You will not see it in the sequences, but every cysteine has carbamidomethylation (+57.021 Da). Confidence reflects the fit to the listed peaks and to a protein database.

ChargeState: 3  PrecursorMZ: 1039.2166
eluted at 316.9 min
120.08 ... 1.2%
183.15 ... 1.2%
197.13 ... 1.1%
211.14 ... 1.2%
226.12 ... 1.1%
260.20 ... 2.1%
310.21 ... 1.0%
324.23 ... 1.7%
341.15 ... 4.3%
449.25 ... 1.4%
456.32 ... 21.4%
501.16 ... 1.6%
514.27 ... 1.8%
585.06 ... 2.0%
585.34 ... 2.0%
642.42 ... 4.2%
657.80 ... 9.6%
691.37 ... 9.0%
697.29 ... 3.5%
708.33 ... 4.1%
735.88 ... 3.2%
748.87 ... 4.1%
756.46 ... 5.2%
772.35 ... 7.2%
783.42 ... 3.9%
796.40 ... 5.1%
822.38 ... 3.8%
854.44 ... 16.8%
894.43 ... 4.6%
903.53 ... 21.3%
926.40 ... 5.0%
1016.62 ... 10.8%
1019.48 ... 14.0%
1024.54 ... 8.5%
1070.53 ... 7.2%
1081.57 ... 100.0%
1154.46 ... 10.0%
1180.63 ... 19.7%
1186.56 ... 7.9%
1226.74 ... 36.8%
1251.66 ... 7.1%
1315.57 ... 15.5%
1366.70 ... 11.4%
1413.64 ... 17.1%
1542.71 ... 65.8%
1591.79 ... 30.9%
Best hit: TSTITNVDHSEEVEIFSPLLFNSVPVIK [0.90]
Mods: none; Calculated mass: 3114.6125 Da; Intensity explained: 38%; Backbone bonds with an ion: 10 of 27; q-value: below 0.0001
Peak labels:
120.08	F immonium
260.20	y2
310.21	internal PVI
324.23	internal PLL
456.32	y4
642.42	y6
657.80	b12 2+
756.46	y7
903.53	y8
1016.62	y9
1226.74	y11
1413.64	b13
1542.71	b14

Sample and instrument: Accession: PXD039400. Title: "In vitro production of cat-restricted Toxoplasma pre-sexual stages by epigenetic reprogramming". Organisms in this study: Homo sapiens and Toxoplasma gondii RH. Sample conditions: strain: RH AP2XII-1 mAID / AP2XI-2 mAID; material: infected human foreskin fibroblast cells; genotype: AP2XII-1 and AP2XI-2 conditional double knockdown (auxin-inducible degron); treatment: indole-3-acetic acid (AP2 depletion); time: 48 h; medium: DMEM with 10% fetal bovine serum. The sample was digested using trypsin. Tandem mass spectra were obtained on Q Exactive HF.